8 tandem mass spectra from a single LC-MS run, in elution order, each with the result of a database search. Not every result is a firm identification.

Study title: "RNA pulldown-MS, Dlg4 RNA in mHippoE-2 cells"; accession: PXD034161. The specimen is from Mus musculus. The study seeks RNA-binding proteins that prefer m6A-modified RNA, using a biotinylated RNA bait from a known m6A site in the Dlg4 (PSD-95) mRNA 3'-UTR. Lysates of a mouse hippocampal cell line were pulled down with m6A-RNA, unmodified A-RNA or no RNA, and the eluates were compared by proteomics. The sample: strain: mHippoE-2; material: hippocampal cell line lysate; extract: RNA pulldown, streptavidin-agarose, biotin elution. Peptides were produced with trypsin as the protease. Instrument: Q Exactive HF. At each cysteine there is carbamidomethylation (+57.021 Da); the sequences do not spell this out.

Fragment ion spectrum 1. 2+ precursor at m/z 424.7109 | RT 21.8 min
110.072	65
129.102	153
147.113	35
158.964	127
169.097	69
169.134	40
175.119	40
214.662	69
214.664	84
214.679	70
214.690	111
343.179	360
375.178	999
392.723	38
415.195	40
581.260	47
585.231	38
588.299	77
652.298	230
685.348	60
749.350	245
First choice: VPAM[Oxidation]ESAK, probability 0.98
Formula: C35H61N9O13S
Bonds covered: 4 of 7
Protein: Cytospin-A (Specc1l, Q2KN98)
Neutral mass: 847.407 Da
Marked peaks:
129.102	y1-H2O
147.113	y1
169.097	internal PA
169.134	a2
343.179	y7-CH4SO++
375.178	y7++
581.260	y5
588.299	y6-CH4SO
652.298	y6
685.348	y7-CH4SO
749.350	y7

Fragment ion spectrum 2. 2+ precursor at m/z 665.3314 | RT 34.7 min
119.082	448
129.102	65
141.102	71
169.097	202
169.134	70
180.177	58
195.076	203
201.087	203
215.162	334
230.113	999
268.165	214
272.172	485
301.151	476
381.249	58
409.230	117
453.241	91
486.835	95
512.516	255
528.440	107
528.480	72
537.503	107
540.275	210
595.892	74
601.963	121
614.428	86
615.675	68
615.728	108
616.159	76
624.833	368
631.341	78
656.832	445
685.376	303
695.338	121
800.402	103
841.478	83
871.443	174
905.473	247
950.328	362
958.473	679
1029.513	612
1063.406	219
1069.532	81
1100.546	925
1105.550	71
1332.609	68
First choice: TQAASADYLHPR, probability 0.99
Formula: C57H88N18O19
Bonds covered: 8 of 11
Protein: Eukaryotic translation initiation factor 4E transporter (Eif4enif1, Q9EST3)
Neutral mass: 1328.648 Da
Marked peaks:
230.113	b2
272.172	y2
301.151	b3
409.230	y3
685.376	y5
800.402	y6
871.443	y7
958.473	y8
1029.513	y9
1100.546	y10

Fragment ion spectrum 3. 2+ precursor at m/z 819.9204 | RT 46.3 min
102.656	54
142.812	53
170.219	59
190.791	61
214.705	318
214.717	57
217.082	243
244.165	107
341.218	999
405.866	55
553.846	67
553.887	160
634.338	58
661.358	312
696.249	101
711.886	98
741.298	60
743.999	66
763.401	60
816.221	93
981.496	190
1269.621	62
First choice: SETPGNSSSPQLLPPK, probability 0.90
Formula: C70H115N19O26
Bonds covered: 4 of 15
Protein: DENN domain-containing protein 2B (Dennd2b, Q924W7)
Neutral mass: 1637.826 Da
Marked peaks:
217.082	b2
244.165	y2
341.218	y3
661.358	y13++
711.886	y14++

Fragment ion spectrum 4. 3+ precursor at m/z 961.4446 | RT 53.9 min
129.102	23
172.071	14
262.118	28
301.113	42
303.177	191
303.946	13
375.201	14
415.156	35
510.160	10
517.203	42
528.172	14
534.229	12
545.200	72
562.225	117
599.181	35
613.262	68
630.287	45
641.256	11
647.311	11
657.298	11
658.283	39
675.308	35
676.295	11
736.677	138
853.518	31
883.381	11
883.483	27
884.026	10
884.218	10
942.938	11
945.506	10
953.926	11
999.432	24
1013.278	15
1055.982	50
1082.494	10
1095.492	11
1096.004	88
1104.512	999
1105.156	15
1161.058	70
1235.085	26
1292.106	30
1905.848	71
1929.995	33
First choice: NGENFIPPENETQGSLRPPEEEDQR, probability 0.90
Formula: C120H184N36O47
Bonds covered: 10 of 24
Protein: Nestin (Nes, Q6P5H2)
Neutral mass: 2881.312 Da
Marked peaks:
172.071	b2
262.118	internal NF
301.113	b3
303.177	y2
375.201	internal NFI
415.156	b4
534.229	a5
545.200	b5-NH3
562.225	b5
647.311	a6
657.298	b6-H2O
658.283	b6-NH3
675.308	b6
676.295	y5
942.938	y16++
999.432	y8
1055.982	y18++
1096.004	y19-NH3++
1104.512	y19++
1161.058	y20++

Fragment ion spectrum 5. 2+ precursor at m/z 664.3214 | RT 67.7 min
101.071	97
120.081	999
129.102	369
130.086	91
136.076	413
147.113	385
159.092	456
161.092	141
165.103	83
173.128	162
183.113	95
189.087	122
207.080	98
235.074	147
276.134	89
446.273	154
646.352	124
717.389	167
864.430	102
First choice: TSFQM[Oxidation]AAEWLK, probability 0.99
Formula: C60H90N14O18S
Bonds covered: 6 of 10
Protein: Exportin-5 (Xpo5, Q924C1)
Neutral mass: 1326.628 Da
Marked peaks:
101.071	Imm-Q
120.081	Imm-F
129.102	y1-H2O
130.086	y1-NH3
147.113	y1
159.092	Imm-W
161.092	a2
189.087	b2
276.134	internal FQ
446.273	y3
646.352	y5
717.389	y6
864.430	y7

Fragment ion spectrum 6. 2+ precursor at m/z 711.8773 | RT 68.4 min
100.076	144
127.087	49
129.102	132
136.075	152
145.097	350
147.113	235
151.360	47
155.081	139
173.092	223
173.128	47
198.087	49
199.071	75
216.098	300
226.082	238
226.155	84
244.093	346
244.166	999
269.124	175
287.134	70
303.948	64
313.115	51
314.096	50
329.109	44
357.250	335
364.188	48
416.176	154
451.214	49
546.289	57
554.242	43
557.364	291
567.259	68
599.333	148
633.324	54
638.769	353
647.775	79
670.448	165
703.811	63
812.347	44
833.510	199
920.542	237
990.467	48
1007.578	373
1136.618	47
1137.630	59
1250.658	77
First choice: ATNESSYLSILPK, probability 0.99
Formula: C63H103N15O22
Bonds covered: 10 of 12
Protein: Pleckstrin homology-like domain family B member 2 (Phldb2, Q8K1N2)
Neutral mass: 1421.740 Da
Marked peaks:
129.102	y1-H2O
136.075	Imm-Y
145.097	a2
147.113	y1
155.081	b2-H2O
173.092	b2
198.087	internal TN-H2O
216.098	internal TN
226.082	internal NE-H2O
226.155	y2-H2O
244.093	internal NE
244.166	y2
269.124	b3-H2O
287.134	b3
357.250	y3
364.188	internal SYL
416.176	b4
451.214	internal SSYL
557.364	y5
670.448	y6
833.510	y7
920.542	y8
1007.578	y9
1136.618	y10
1137.630	y10 isotope
1250.658	y11

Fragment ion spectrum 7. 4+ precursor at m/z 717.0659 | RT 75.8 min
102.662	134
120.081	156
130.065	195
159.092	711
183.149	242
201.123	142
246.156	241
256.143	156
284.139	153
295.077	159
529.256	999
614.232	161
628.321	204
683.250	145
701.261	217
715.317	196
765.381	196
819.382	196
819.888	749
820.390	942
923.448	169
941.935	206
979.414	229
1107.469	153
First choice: M[Oxidation]M[Oxidation]YGVSPWGDAPIDFENSAHVPCPR, probability 0.90
Formula: C125H181N33O39S3
Bonds covered: 8 of 24
Protein: Acetyl-CoA carboxylase 1 (Acaca, Q5SWU9)
Neutral mass: 2864.234 Da
Marked peaks:
120.081	Imm-F
159.092	Imm-W
256.143	internal PW-CO
284.139	internal PW
295.077	b2
529.256	y4
614.232	b5
628.321	y5
683.250	b6-H2O
701.261	b6
765.381	y6
819.382	y7-NH3
819.888	y14++
820.390	y14++ isotope
923.448	y8

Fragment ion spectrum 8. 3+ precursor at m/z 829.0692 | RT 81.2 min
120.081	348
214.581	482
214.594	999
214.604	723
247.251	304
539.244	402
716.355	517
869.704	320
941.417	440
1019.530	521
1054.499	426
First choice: EKVPYTDDGLEAIIFTAQGDM[Oxidation]R, probability 0.60
Neutral mass: 2484.186 Da
Marked peaks:
120.081	Imm-F
716.355	b13++
941.417	y8
1054.499	y9